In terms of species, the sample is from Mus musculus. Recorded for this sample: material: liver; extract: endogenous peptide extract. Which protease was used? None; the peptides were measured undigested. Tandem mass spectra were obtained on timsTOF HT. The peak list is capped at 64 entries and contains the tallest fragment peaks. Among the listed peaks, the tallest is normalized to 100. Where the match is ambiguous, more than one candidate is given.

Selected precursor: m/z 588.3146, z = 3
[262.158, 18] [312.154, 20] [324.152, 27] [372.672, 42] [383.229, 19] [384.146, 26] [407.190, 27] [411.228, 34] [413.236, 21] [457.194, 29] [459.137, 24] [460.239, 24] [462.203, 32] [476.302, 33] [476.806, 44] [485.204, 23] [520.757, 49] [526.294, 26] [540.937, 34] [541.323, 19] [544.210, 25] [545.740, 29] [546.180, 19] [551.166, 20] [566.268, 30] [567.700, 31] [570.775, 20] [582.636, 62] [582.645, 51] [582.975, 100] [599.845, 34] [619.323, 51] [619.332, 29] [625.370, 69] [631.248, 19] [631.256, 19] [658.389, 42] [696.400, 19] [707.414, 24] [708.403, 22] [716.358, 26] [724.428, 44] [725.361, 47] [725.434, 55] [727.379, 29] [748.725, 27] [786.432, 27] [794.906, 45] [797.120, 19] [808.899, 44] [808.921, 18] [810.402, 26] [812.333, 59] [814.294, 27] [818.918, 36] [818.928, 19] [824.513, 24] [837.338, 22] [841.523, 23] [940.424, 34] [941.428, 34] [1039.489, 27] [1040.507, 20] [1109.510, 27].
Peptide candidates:
1. KGKPDVVVKEDEEYK, 99%
Molecular formula: C78H127N19O27
Calculated mass: 1761.9149 Da
Precursor mass error: +4.0 ppm
Bonds covered: 8 of 14
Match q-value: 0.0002
Protein's organism: Mus musculus
Order taken from the database: K1-K3, P4-D5, E10-E13
Annotation: 312.154 internal-PDV | 413.236 internal-DVVV | 462.203 y7-NH3++ | 476.302 b9++ | 526.294 b5 | 582.636 parent-NH3+++ | 582.975 parent-NH3+++ iso1 | 619.323 y10++ | 625.370 b6 | 707.414 b7-NH3 | 716.358 y12-H2O++ | 724.428 b7 | 725.361 y12++ | 727.379 b13++ | 808.921 b14++ | 812.333 y6 | 940.424 y7 | 941.428 y7 iso1 | 1039.489 y8